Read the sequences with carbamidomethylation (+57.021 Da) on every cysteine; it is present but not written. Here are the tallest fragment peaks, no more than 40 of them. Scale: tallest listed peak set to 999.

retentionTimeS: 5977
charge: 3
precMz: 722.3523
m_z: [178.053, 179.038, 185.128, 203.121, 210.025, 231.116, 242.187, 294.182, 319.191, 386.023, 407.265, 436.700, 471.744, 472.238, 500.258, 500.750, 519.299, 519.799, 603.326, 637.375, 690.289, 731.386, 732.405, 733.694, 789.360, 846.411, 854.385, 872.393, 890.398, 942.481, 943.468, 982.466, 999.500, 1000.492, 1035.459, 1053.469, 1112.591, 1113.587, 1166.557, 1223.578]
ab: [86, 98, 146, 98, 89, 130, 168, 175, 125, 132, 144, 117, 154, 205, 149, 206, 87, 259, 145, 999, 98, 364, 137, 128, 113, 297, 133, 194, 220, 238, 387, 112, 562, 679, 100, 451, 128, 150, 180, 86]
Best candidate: AKDGASCVTYIGPNGAGHYVK - probable
Modified residues: only the fixed ones
Molecular formula: C94H145N27O30S
Precursor error: -1.0 ppm
Matched intensity: 42%
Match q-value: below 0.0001
Protein: 6-phosphogluconate dehydrogenase, decarboxylating (gnd, Q931R3)
Residues: 162-182
Observed mass: 2164.035 Da
Residues the ladder does not order: A1-C7, P13-N14, G15-A16, G17-K21
Fragment assignments: 999.50 y_10, 1053.47 b_10, 731.39 y_7, 942.48 y_9, 890.40 b_9, 872.39 b_9-H2O, 1166.56 b_11, 471.74 y_9++, 1113.59 y_11 isotope, 500.26 y_10++, 603.33 y_5, 1112.59 y_11, 436.70 b_9-H2O++, 789.36 b_8, 982.47 y_10-NH3, 1035.46 b_10-H2O, 690.29 b_7, 1223.58 b_12

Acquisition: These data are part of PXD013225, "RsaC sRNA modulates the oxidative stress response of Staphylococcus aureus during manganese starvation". The biological source of the sample is Staphylococcus aureus. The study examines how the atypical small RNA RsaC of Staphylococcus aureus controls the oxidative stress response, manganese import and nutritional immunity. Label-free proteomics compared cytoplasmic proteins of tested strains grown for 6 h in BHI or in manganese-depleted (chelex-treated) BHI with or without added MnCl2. Sample details: material: cytoplasmic proteins; method: label-free nanoLC-MS/MS. For digestion, trypsin was used.